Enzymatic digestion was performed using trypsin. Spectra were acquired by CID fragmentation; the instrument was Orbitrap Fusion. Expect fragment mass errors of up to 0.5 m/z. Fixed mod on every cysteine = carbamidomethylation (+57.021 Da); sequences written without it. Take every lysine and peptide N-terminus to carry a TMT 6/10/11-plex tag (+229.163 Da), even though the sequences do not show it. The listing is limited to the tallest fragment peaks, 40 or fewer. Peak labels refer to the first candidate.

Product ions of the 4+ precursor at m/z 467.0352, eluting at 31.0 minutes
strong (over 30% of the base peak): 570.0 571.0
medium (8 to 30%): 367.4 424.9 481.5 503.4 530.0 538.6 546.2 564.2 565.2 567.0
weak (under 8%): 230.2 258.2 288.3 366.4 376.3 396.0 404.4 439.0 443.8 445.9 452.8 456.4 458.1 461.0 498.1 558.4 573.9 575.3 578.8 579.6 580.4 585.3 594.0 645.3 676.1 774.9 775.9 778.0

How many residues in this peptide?
The peptide is 9 residues long.

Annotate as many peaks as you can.
y1: 376.3
y2^2: 367.4
y3^2: 424.9
y4^2: 481.5
y5^2: 538.6
y7^2: 676.1
b5^2: 452.8
b7^2: 567.0

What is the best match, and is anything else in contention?
ERFQNLDKK
Certainty: 0.99

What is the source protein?
Actin-related protein 2/3 complex subunit 1B (ARPC1B, O15143), residues 300 to 308.

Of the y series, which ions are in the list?
y1, y2, y3, y4, y5 and y7.

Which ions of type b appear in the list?
b5 and b7.

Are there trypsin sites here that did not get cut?
n = 2; after R2 and K8.